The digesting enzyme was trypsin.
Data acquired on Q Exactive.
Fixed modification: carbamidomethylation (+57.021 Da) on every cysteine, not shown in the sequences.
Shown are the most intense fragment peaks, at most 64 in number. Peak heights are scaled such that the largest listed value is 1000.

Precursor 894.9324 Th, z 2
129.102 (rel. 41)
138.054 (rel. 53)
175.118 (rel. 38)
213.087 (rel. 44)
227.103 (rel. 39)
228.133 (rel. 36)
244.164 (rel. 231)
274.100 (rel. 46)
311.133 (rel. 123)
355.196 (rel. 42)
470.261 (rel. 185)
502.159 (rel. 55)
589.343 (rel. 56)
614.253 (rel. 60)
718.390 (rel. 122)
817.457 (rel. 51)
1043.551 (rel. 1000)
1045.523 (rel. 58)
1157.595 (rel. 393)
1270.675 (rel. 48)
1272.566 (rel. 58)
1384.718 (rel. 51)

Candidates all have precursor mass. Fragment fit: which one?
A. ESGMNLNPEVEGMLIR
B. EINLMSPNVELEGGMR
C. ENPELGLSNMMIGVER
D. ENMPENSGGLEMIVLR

A = ESGMNLNPEVEGMLIR.

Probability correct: 0.99
Matched peaks:
m/z 175.118: y1 +R
m/z 589.343: y5
m/z 718.390: y6 +E
m/z 817.457: y7 +V
m/z 1043.551: y9 +PE
m/z 1157.595: y10 +N
m/z 1270.675: y11 +L
m/z 1384.718: y12 +N
m/z 274.100: b3 +ESG
m/z 502.159: b5-NH3
m/z 614.253: b6-H2O
m/z 227.103: internal PE
m/z 228.133: internal NL